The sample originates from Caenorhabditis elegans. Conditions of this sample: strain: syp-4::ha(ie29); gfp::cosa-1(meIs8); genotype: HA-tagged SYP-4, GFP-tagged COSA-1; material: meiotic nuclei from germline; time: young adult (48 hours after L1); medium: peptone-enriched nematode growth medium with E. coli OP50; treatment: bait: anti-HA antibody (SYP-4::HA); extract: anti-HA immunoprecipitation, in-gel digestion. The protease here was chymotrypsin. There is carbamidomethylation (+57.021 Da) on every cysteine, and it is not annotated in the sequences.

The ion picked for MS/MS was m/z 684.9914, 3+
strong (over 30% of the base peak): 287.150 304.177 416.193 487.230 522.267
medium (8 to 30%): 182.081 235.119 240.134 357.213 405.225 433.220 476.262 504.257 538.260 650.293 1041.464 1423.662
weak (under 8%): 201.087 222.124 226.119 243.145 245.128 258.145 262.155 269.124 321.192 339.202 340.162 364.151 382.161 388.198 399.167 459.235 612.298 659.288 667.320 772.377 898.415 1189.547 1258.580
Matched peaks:
1189.547,y10
1423.662,y12 +PH
898.415,y16++
258.145,b2 +EK
357.213,b3 +V
240.134,b2-H2O
339.202,b3-H2O
612.298,b6-H2O
Peptide call: EKVASDPHHASEINKEDF (high, 90%)
Elemental formula: C88H133N25O32
Calculated mass: 2051.9548 Da
Error: -1.2 ppm
Matched intensity: 12%
Protein match: K Homology domain-containing protein (nova-1, A0A4V0ILI5)
Position in protein: 209-226
Precursor neutral mass: 2051.952 Da
Residues whose order the peaks leave open: E1-K2, A4-D6, P7-H8, H9-F18